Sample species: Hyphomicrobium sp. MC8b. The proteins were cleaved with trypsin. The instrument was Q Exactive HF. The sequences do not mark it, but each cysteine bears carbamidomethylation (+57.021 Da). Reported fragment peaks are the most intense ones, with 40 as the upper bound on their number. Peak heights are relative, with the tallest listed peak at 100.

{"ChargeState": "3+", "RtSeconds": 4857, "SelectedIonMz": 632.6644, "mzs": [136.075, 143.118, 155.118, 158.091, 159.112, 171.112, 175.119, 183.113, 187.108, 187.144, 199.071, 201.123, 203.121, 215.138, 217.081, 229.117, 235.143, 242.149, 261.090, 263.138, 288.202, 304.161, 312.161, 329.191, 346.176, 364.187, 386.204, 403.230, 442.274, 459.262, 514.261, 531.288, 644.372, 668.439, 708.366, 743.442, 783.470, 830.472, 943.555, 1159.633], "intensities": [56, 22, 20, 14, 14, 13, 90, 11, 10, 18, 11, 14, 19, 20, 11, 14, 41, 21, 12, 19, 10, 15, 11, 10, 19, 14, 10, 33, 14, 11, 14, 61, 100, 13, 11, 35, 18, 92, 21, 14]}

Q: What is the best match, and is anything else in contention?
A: VYTLMESEISVLQVER
How sure: high, 99%

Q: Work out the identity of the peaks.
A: 175.119 [y1]; 304.161 [y2]; 403.230 [y3]; 531.288 [y4]; 644.372 [y5]; 743.442 [y6]; 830.472 [y7]; 943.555 [y8]; 1159.633 [y10]; 263.138 [b2]; 364.187 [b3]; 158.091 [y1-NH3]; 386.204 [y3-NH3]; 514.261 [y4-NH3]; 346.176 [b3-H2O]; 459.262 [b4-H2O]; 235.143 [a2]; 159.112 [int SV-CO]; 183.113 [int IS-H2O]; 187.108 [int SV]; 187.144 [int TL-CO]; 199.071 [int ES-H2O]; 201.123 [int IS]; 215.138 [int TL]; 217.081 [int ES]; 229.117 [int VE]; 242.149 [int LQ]; 261.090 [int ME]; 136.075 [imm Y]

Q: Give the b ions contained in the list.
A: b2 and b3.

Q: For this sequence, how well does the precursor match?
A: +0.2 ppm, based on a calculated m/z of 632.6643.

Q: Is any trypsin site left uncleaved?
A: None present.